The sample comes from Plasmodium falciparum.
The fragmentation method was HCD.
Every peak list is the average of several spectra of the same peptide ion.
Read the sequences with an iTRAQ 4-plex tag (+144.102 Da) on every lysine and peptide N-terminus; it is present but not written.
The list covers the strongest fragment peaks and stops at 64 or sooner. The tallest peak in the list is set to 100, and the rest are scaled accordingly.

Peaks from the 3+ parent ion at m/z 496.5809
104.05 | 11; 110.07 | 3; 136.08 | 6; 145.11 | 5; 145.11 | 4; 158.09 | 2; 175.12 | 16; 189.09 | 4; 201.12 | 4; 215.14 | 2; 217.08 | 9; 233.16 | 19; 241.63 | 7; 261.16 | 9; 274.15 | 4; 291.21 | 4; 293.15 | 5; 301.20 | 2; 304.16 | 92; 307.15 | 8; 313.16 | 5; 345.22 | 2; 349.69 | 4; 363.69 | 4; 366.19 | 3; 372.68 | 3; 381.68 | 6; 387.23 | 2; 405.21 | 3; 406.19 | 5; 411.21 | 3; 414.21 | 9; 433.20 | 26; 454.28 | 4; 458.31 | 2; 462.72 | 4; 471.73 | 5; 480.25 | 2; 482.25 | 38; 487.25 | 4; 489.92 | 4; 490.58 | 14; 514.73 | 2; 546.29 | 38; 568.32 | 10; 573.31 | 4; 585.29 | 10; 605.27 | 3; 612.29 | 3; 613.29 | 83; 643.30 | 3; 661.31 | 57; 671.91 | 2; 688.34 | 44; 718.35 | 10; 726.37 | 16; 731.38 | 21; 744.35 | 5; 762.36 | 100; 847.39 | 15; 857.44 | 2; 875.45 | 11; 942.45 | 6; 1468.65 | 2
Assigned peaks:
- y6, 762.36
- y2, 304.16
- b4, 613.29
- y5, 661.31
- y4, 546.29
- b3, 482.25
- y3, 433.20
- b5, 726.37
- y1, 175.12
- precursor-18^3+, 490.58
- imm(M), 104.05
- y7, 875.45
- a4, 585.29
- b6^2+, 414.21
- int(TD), 217.08
- b4^2+, 307.15
- b3^2+, 241.63
- y6^2+, 381.68
- b7, 942.45
- y6-18, 744.35
- b7^2+, 471.73
- tag ion, 145.11
- b5^2+, 363.69
- int(TD-28), 189.09
- b7-18^2+, 462.72
- b2, 411.21
- b6-18^2+, 405.21
- imm(H), 110.07
- y6-18^2+, 372.68
- y5-18, 643.30
- int(IT), 215.14
- y1-17, 158.09
- y7-18, 857.44
Interpretation: HEAMITDLEER [confident]
Mods: only the fixed ones
Backbone bonds with an ion: 9 of 10